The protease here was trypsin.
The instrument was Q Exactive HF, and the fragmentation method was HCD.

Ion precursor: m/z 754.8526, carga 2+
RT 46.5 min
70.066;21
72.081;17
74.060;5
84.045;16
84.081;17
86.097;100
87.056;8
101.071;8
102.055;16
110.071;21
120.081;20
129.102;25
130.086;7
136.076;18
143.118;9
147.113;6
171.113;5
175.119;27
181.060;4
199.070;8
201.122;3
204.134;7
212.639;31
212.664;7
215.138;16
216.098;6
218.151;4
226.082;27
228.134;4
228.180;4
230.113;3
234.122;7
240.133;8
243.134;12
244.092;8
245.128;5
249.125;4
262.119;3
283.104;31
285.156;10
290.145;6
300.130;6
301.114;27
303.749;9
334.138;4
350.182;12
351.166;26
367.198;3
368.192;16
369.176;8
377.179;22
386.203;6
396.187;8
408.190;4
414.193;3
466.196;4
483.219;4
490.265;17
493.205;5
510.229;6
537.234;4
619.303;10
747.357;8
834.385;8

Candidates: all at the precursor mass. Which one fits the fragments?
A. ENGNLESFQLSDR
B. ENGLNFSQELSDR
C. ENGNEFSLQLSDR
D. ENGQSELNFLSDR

Best fit: B
Matching the b and y ions to the spectrum gives 6 for A, 10 for B, 6 for C and 6 for D.

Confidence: confident
Assignments:
mz,ion
175.119,y1
290.145,y2
377.179,y3
490.265,y4
619.303,y5
747.357,y6
834.385,y7
244.092,b2
301.114,b3
414.193,b4
226.082,b2-H2O
283.104,b3-H2O
396.187,b4-H2O
510.229,b5-H2O
102.055,a1
216.098,a2
386.203,a4
143.118,int GL-CO
171.113,int GL
201.122,int LS
215.138,int EL-CO
228.134,int LN
234.122,int NF-CO
243.134,int EL
262.119,int NF
285.156,int NGL
84.045,immonium E-H2O
86.097,immonium L/I
87.056,immonium N
101.071,immonium Q
120.081,immonium F